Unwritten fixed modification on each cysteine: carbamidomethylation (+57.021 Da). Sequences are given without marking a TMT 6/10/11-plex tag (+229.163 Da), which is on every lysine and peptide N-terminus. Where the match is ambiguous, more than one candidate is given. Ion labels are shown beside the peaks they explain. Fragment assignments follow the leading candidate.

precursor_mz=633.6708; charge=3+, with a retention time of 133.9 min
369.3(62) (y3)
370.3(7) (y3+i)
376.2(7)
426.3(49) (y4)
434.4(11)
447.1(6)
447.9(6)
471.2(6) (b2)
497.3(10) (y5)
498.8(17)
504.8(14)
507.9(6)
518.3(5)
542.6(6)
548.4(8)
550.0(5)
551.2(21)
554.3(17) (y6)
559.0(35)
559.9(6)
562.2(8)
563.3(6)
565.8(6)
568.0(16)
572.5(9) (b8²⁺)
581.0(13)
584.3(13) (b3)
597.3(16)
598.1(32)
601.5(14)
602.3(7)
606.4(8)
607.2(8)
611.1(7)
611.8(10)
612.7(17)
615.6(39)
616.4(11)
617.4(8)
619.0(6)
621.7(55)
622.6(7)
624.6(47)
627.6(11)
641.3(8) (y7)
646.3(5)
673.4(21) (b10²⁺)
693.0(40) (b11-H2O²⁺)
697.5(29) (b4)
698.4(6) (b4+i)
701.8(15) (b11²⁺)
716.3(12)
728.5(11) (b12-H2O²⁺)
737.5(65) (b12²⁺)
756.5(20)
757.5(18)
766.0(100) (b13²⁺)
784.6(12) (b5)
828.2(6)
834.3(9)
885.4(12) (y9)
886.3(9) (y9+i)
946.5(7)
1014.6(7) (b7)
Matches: {"QILLSTEEDSGAGPPR": "99%"}
Modifications: only the fixed ones
Molecular formula: C78[13C]4H136N21[15N]O29
Monoisotopic mass: 1897.9948 Da
Precursor error: -2.2 ppm
Bonds covered: 11 of 15
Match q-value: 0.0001
Protein's organism: Rattus norvegicus
Observed mass: 1897.991 Da
Residues whose order the peaks leave open: Q1-I2, T6-E7, P14-R16

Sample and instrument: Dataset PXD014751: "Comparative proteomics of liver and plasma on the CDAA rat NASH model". This one is from Rattus norvegicus. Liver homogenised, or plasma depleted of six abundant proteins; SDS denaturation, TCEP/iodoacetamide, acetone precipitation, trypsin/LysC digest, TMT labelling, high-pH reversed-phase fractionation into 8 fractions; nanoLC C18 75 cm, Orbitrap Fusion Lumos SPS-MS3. Sample details: strain: Han Wistar (RjHan:WI); time: 12 weeks on diet; diet: CDAA and CSAA animals mixed in one TMT plex. The proteins had been digested by trypsin. Recorded with CID fragmentation (instrument: Orbitrap Fusion Lumos). Fragment tolerance: 0.5 m/z.